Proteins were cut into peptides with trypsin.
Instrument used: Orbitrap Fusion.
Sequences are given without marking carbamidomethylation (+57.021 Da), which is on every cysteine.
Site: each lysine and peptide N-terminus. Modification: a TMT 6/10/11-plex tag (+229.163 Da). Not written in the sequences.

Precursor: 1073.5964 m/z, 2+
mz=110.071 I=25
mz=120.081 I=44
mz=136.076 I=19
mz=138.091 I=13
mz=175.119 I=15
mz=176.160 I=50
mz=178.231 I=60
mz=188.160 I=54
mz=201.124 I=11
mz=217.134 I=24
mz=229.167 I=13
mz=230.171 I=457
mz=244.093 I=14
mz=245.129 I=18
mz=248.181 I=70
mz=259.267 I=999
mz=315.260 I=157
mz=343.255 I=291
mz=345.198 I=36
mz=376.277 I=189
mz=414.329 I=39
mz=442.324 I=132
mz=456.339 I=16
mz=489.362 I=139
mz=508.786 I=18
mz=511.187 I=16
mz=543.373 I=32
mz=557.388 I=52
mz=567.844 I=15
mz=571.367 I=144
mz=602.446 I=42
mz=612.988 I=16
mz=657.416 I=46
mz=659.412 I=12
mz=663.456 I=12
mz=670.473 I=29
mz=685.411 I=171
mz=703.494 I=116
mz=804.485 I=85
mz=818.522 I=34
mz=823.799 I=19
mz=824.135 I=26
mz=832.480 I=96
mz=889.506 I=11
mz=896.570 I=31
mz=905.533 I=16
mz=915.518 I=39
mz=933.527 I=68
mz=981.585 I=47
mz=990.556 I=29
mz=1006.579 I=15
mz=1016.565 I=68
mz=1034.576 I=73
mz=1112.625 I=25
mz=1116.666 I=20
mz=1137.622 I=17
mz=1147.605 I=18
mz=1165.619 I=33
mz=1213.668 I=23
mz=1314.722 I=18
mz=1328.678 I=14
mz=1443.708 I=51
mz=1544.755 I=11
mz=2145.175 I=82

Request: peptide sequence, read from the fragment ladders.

The 2+ precursor at m/z 1073.5964 corresponds to a neutral mass of 2145.178 Da.

Take water plus a proton (19.018) as the start and read the y series from the C-terminus:
y1 376.277: +357.259 = K(+229.16)
y2 489.362: +113.085 = L/I
y3 602.446: +113.084 = L/I
y4 703.494: +101.048 = T
y5 818.522: +115.028 = D
y6 981.585: +163.063 = Y
y7 1112.625: +131.040 = M
y8 1213.668: +101.043 = T
y9 1314.722: +101.054 = T
Whole peptide (MH+) minus the last y ion: 831.46 = residues not identified by this step

b-ion ladder, read starting at the N-terminus, from a single proton (1.007):
b1 343.255: +342.248 = L/I with the terminal +229.16
b2 442.324: +99.069 = V
b3 571.367: +129.043 = E
b4 685.411: +114.044 = N
b5 832.480: +147.069 = F
b6 933.527: +101.047 = T
b7 1034.576: +101.049 = T
b8 1165.619: +131.043 = M
b9 1328.678: +163.059 = Y
b10 1443.708: +115.030 = D
b11 1544.755: +101.047 = T
From the final b ion to the whole peptide (MH+ minus water): 583.42 = residues not identified by this step

The matching sequence is LVENFTTMYDTILK, which has a calculated mass of 2145.180 Da. Telling L from I takes more than these masses.

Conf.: 0.99
Assignments:
| m/z | ion |
|---|---|
| 120.081 | imm(F) |
| 136.076 | imm(Y) |
| 230.171 | intact tag |
| 244.093 | internal EN |
| 315.260 | a1+ |
| 343.255 | b1+ |
| 376.277 | y1+ |
| 414.329 | a2+ |
| 442.324 | b2+ |
| 489.362 | y2+ |
| 511.187 | internal TMYD |
| 543.373 | a3+ |
| 571.367 | b3+ |
| 602.446 | y3+ |
| 657.416 | a4+ |
| 685.411 | b4+ |
| 703.494 | y4+ |
| 804.485 | a5+ |
| 818.522 | y5+ |
| 832.480 | b5+ |
| 905.533 | a6+ |
| 915.518 | b6-H2O+ |
| 933.527 | b6+ |
| 981.585 | y6+ |
| 1006.579 | a7+ |
| 1016.565 | b7-H2O+ |
| 1034.576 | b7+ |
| 1112.625 | y7+ |
| 1137.622 | a8+ |
| 1147.605 | b8-H2O+ |
| 1165.619 | b8+ |
| 1213.668 | y8+ |
| 1314.722 | y9+ |
| 1328.678 | b9+ |
| 1443.708 | b10+ |
| 1544.755 | b11+ |